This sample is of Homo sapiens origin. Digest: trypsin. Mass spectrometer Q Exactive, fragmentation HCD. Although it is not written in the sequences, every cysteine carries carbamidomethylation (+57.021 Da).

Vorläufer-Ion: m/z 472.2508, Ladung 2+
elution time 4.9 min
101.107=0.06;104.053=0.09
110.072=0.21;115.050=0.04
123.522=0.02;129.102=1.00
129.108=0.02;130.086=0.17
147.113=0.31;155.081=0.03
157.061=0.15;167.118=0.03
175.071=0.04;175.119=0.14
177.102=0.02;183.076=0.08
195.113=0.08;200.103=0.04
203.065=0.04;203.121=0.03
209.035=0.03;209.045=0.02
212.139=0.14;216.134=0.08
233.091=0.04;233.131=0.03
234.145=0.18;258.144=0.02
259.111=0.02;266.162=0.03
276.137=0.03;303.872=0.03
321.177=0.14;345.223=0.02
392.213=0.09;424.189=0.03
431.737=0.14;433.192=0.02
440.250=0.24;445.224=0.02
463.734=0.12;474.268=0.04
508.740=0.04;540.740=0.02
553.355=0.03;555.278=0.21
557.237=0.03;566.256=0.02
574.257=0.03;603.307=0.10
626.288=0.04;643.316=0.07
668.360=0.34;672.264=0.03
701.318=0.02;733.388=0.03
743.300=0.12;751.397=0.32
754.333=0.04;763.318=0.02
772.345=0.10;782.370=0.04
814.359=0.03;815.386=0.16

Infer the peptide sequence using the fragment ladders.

Precursor m/z = 472.2508, charge = 2+, neutral mass = 942.487 Da.

Reading the y ions from the C-terminus, with water plus a proton (19.018) as the start:
y1 147.113: +128.095 = K
y2 234.145: +87.032 = S
y3 321.177: +87.032 = S
y4 392.213: +71.036 = A
y5 555.278: +163.065 = Y
y6 668.360: +113.082 = L/I
Mass difference, last y ion to MH+: 275.13 = a mass that would fit F + Q, or K + M(+15.99)

Combined: (275.13 Da)LYASSK. These steps give only the mass of each gap. L is written for L/I.

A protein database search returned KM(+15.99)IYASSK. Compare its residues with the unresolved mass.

The gap of 275.13 is KM(+15.99), calculated 275.130.
Its calculated mass is 942.484 Da, and the precursor gives 942.487.

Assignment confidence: secure
Peaks accounted for: 101.11 -> a1, 104.05 -> imm(M), 129.10 -> y1-H2O, 130.09 -> y1-NH3, 147.11 -> y1, 212.14 -> b2-CH4SO, 216.13 -> y2-H2O, 234.15 -> y2, 259.11 -> b2-NH3, 276.14 -> b2, 321.18 -> y3, 392.21 -> y4, 424.19 -> internal M(+15.99)IY, 440.25 -> precursor-CH4SO++, 463.73 -> precursor-NH3++, 555.28 -> y5, 668.36 -> y6, 733.39 -> b7-CH4SO, 751.40 -> y7-CH4SO